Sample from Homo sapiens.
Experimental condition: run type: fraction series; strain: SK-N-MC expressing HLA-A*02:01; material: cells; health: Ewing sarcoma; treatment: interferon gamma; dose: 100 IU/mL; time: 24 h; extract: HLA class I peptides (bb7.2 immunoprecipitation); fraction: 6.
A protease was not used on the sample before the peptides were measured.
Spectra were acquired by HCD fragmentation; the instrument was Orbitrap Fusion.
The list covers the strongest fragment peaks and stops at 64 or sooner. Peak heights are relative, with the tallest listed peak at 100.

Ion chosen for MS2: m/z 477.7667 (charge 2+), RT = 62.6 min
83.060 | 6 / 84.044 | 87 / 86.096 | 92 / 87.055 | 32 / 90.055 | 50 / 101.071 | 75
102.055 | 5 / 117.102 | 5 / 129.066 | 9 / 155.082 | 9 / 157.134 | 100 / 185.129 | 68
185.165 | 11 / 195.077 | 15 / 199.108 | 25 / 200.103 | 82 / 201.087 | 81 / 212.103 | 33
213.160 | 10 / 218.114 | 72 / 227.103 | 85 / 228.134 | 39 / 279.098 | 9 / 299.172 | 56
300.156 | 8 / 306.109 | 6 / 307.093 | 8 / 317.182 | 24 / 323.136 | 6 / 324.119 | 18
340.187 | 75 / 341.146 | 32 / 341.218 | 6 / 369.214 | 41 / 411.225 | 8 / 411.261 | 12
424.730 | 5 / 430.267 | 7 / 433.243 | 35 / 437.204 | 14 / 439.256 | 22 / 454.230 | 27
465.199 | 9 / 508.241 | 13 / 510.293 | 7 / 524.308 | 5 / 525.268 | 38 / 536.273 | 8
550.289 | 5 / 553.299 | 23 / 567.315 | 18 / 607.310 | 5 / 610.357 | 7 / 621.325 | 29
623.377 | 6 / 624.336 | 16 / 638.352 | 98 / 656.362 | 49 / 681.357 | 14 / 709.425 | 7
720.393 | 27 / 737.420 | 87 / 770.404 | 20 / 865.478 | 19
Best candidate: ALNPELVQA (0.99)
Modifications: none
Monoisotopic mass: 953.5182 Da
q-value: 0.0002
Neutral mass: 953.519 Da
Order taken from the database: A1-L2, P4-E5
What each peak is: imm(E-H2O) at 84.04 | imm(L/I) at 86.10 | imm(N) at 87.06 | y1 at 90.06 | imm(Q) at 101.07 | imm(E) at 102.06 | a2 at 157.13 | b2 at 185.13 | internal LV-CO at 185.17 | internal PE-CO at 199.11 | y2-H2O at 200.10 | y2-NH3 at 201.09 | internal NP at 212.10 | internal LV at 213.16 | y2 at 218.11 | internal PE at 227.10 | internal LN at 228.13 | b3 at 299.17 | y3-NH3 at 300.16 | y3 at 317.18 | internal NPE-H2O at 323.14 | internal PEL at 340.19 | internal NPE at 341.15 | internal LVQ at 341.22 | y4 at 430.27 | internal PELV at 439.26 | internal LNPE at 454.23 | b5-NH3 at 508.24 | b5 at 525.27 | internal PELVQ at 567.32 | a6 at 610.36 | b6-NH3 at 621.33 | b6 at 638.35 | y6 at 656.36 | a7 at 709.43 | b7-NH3 at 720.39 | b7 at 737.42 | y7 at 770.40 | b8 at 865.48